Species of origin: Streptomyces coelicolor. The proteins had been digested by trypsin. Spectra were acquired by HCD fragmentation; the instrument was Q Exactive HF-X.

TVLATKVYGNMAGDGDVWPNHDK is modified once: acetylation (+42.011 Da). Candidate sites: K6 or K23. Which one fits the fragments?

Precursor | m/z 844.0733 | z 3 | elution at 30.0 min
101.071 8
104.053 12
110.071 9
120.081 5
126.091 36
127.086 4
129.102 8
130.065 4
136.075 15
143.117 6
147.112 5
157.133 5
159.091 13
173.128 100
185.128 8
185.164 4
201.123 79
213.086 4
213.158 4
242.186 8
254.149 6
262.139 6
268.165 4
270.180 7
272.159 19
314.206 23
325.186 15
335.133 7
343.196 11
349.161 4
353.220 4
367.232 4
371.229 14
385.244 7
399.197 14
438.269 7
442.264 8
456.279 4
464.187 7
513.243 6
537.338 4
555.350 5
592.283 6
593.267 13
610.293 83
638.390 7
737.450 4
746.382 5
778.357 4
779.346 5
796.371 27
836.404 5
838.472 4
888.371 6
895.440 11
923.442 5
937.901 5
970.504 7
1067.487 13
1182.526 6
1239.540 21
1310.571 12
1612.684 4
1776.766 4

With the modification at K6, the peptide reads TVLATK(+42.01)VYGNMAGDGDVWPNHDK. When tested against y5 at 610.293, y6 at 796.371 and y11 at 1239.540, the placement at K6 holds and the placement at K23 does not.

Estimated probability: 95%
Fragment ions: {"147.112": "y1", "262.139": "y2", "399.197": "y3", "513.243": "y4", "610.293": "y5", "796.371": "y6", "895.440": "y7", "1067.487": "y9", "1182.526": "y10", "1239.540": "y11", "1310.571": "y12", "1612.684": "y15", "888.371": "y16(2+)", "937.901": "y17(2+)", "201.123": "b2", "314.206": "b3", "385.244": "b4", "129.102": "y1-18", "592.283": "y5-18", "593.267": "y5-17", "778.357": "y6-18", "779.346": "y6-17", "367.232": "b4-18", "638.390": "b6-18", "737.450": "b7-18", "173.128": "a2", "157.133": "internal LA-28", "185.128": "internal LA", "185.164": "internal VL-28", "213.158": "internal VL", "242.186": "internal K(+42.01)V-28", "254.149": "internal TK(+42.01)-18", "270.180": "internal K(+42.01)V", "272.159": "internal TK(+42.01)", "325.186": "internal ATK(+42.01)-18", "335.133": "internal YGN", "343.196": "internal ATK(+42.01)", "349.161": "internal PNH", "353.220": "internal TK(+42.01)V-18", "371.229": "internal TK(+42.01)V", "442.264": "internal ATK(+42.01)V", "456.279": "internal LATK(+42.01)", "464.187": "internal PNHD", "104.053": "imm M", "110.071": "imm H", "126.091": "imm K(ac)-17", "136.075": "imm Y", "143.117": "imm K(ac)", "159.091": "imm W"}